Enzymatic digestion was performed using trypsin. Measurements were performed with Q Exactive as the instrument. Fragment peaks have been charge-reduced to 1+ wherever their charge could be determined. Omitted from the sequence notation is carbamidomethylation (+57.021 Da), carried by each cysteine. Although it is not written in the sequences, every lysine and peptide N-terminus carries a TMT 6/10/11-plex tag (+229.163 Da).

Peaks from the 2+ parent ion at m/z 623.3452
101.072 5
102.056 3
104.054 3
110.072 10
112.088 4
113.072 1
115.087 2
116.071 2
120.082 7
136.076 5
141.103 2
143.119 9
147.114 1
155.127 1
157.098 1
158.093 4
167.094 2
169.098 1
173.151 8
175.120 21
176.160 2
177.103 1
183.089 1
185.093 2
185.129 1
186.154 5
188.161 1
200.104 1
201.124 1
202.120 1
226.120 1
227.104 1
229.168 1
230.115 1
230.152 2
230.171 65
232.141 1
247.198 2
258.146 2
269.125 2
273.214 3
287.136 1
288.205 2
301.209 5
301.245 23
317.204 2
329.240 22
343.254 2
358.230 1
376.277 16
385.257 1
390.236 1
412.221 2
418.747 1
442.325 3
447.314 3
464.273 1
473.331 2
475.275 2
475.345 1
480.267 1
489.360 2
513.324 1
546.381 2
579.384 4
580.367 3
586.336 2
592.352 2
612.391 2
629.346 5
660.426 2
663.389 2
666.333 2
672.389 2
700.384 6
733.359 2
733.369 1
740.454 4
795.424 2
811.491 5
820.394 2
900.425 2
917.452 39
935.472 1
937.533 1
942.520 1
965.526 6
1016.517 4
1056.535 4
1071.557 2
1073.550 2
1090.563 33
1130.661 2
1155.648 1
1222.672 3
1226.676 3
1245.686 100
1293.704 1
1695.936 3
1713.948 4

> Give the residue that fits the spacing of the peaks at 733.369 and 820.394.
Difference 87.025, in line with serine (S) (residue mass 87.032).

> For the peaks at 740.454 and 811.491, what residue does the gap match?
Difference 71.037, in line with alanine (A) (residue mass 71.037).

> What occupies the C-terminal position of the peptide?
Arginine (R)

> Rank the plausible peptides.
VPSVQAMER
Probability: 99%

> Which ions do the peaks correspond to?
Q immonium = 101.072 | E immonium = 102.056 | M immonium = 104.054 | R-NH3 immonium = 112.088 | y1-NH3 = 158.093 | y1 = 175.120 | intact tag = 230.171 | y2-NH3 = 287.136 | a1 = 301.245 | b1 = 329.240 | int. PSVQ = 412.221 | b3 = 513.324 | b4 = 612.391 | y6 = 733.369 | b5 = 740.454 | b6 = 811.491 | y7 = 820.394 | y8-NH3 = 900.425 | y8 = 917.452 | b7 = 942.520 | b8 = 1071.557 | prec = 1245.686

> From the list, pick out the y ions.
y1, y6, y7 and y8.

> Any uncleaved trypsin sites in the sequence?
No.